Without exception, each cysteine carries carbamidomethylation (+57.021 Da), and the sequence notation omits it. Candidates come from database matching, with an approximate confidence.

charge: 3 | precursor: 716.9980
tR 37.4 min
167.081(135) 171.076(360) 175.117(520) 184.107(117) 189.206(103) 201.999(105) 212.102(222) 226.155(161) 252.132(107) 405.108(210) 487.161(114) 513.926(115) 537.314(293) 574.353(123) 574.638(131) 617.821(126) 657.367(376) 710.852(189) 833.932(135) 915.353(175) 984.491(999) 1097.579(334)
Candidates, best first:
  PNCDELADHIGFQDAYKR, probable, 90%
Modified residues: only the fixed ones; Chemical formula: C92H137N27O31S; Monoisotopic mass: 2147.9695 Da; Precursor mass error: +1.3 ppm; Intensity explained: 64%; Bond coverage: 8 of 17; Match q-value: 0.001; Protein: Osteocalcin (Bglap, P04640); Protein positions: 76-93; Residues the ladder does not order: P1-N2, C3-D4, E5-L6, A7-D8, G11-D14, A15-K17
Peaks accounted for: 175.117 = y1, 537.314 = y4, 984.491 = y8, 1097.579 = y9, 617.821 = y10^2+, 710.852 = y12^2+, 212.102 = b2, 487.161 = b4, 915.353 = b8, 184.107 = a2, 405.108 = internal CDE

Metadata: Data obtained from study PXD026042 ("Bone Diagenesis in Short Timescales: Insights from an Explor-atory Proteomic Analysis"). In terms of species, the sample is from Rattus rattus. Sample details: material: limb bone; extract: acid-insoluble guanidine hydrochloride extract. Digestion was done with trypsin. The peptides were measured on Q Exactive HF.